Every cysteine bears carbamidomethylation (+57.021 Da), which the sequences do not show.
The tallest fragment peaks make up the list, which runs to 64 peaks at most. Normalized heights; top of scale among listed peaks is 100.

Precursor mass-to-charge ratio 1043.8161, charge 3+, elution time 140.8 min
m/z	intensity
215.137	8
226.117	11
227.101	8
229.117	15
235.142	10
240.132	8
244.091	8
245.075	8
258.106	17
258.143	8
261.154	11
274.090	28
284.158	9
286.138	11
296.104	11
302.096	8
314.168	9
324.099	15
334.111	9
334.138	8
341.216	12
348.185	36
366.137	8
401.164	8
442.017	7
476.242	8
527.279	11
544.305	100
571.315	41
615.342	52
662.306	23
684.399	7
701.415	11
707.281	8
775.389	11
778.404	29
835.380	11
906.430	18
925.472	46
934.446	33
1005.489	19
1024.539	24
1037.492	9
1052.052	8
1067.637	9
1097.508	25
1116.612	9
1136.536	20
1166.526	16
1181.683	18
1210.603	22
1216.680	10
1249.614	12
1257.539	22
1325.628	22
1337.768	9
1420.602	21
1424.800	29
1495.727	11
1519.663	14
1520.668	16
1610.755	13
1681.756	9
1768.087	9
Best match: KPTETYDVYCYVDGLDGEVFYAPVSNK (very high)
Modifications: only the fixed ones
Chemical formula: C142H205N31O47S
Monoisotopic mass: 3128.4325 Da
Mass error: -1.9 ppm
Intensity explained: 56%
Bonds covered: 16 of 26
Identified fragments:
* 229.117 = internal-LD
* 261.154 = y2
* 284.158 = internal-PVS
* 286.138 = internal-DGL
* 296.104 = internal-YC-CO
* 302.096 = internal-DGE
* 324.099 = internal-YC
* 348.185 = y3
* 401.164 = internal-DGLD
* 527.279 = y5-NH3
* 544.305 = y5
* 615.342 = y6
* 707.281 = internal-PTETYD
* 778.404 = y7
* 835.380 = b7
* 925.472 = y8
* 934.446 = b8
* 1024.539 = y9
* 1097.508 = b9
* 1210.603 = y11
* 1257.539 = b10
* 1325.628 = y12
* 1420.602 = b11
* 1495.727 = y14
* 1519.663 = b12
* 1520.668 = b12 M+1
* 1610.755 = y15

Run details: The sample analysed here came from Sparus aurata. Conditions of this sample: material: skin mucus; treatment: hypoxia. Peptides were produced with trypsin as the protease. Tandem mass spectra were obtained on Q Exactive.